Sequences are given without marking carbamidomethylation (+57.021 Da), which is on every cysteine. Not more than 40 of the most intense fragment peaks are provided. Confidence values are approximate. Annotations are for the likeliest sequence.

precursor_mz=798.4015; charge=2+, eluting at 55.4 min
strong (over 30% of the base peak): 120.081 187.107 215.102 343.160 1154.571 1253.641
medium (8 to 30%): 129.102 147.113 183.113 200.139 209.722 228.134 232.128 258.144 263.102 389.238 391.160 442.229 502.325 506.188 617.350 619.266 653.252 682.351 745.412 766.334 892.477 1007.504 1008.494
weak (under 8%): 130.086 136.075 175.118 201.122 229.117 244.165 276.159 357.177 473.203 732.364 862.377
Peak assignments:
- y1, 147.113
- y3, 389.238
- y4, 502.325
- y5, 617.350
- y6, 745.412
- y7, 892.477
- y8, 1007.504
- y9, 1154.571
- y10, 1253.641
- b2, 215.102
- b3, 343.160
- b4, 442.229
- y1-H2O, 129.102
- y1-NH3, 130.086
- y2-H2O, 258.144
- y11-H2O^2, 682.351
- a2, 187.107
- int. VQ-CO, 200.139
- int. DI-CO, 201.122
- int. VQ, 228.134
- int. DI, 229.117
- int. FD, 263.102
- int. QDI, 357.177
- int. DFQ, 391.160
- int. DFQD, 506.188
- imm. F, 120.081
ID: DVQVFDFQDILEK [99%]
Elemental formula: C73H110N16O24
Error: +0.3 ppm
Intensity explained: 83%
Residues whose order the peaks leave open: D1-V2, L11-E12

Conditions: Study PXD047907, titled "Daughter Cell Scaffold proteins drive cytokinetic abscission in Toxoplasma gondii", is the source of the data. The biological source of the sample is Toxoplasma gondii GT1. Sample details: material: tachyzoites. Proteolysis: trypsin. The mass spectrometer used for acquisition was Q Exactive.